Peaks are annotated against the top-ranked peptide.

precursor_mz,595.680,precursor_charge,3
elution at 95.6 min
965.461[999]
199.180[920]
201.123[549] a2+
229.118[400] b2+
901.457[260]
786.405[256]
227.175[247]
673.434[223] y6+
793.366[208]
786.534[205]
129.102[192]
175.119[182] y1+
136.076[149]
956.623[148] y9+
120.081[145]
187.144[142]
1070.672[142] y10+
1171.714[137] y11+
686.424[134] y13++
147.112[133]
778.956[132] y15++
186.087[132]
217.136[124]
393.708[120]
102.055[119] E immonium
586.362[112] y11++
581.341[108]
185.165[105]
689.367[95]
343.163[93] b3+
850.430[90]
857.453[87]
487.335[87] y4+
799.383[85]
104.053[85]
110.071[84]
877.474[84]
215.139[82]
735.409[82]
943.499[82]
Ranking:
- VENASLTNGILSVALKR [almost certain]
Modifications: none
Molecular formula: C77H137N23O25
Intensity explained: 32%
Bond coverage: 9 of 16
Residues the ladder does not order: V1-E2, S5-L6, G9-L11, S12-V13, A14-K16

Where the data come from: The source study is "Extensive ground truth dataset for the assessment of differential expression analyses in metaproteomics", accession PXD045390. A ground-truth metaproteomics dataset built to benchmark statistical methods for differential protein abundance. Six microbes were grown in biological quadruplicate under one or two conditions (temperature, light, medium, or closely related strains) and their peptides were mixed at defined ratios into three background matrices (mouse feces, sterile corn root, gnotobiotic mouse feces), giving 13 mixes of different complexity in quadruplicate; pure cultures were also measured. The digest was prepared with trypsin. Fragmentation was carried out by HCD, with Orbitrap Exploris 480 as the instrument.